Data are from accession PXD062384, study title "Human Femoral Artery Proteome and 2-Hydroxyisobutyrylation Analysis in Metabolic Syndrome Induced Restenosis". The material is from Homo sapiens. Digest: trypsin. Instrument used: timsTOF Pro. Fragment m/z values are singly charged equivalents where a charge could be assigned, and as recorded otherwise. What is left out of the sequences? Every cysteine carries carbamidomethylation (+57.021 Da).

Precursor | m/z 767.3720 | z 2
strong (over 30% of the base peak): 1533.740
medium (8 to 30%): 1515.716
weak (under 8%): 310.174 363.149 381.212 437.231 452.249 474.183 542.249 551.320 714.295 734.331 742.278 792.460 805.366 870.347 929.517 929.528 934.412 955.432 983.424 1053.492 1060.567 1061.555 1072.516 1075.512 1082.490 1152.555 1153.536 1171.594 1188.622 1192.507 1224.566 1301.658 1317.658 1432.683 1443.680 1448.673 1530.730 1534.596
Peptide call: TN[+0.9840]EQMHQLVAAYK
How sure: 98%
Also possible: none close
Molecular formula: C66H104N18O22S
Precursor error: +0.1 ppm
Bond coverage: 11 of 12
Species: Homo sapiens
Neutral mass: 1532.729 Da
Order not shown by the fragments: Y12-K13
Peak identities:
1533.74 → parent+
452.25 → y4+
983.42 → b8+
929.52 → y8+
474.18 → b4+
870.35 → b7+
1317.66 → y11+
792.46 → y7+
1060.57 → y9+
1153.54 → b10+
742.28 → b6+
1224.57 → b11+
381.21 → y3+
1082.49 → b9+
1171.59 → y10-NH3+
310.17 → y2+
551.32 → y5+
1432.68 → y12+
955.43 → a8+
1188.62 → y10+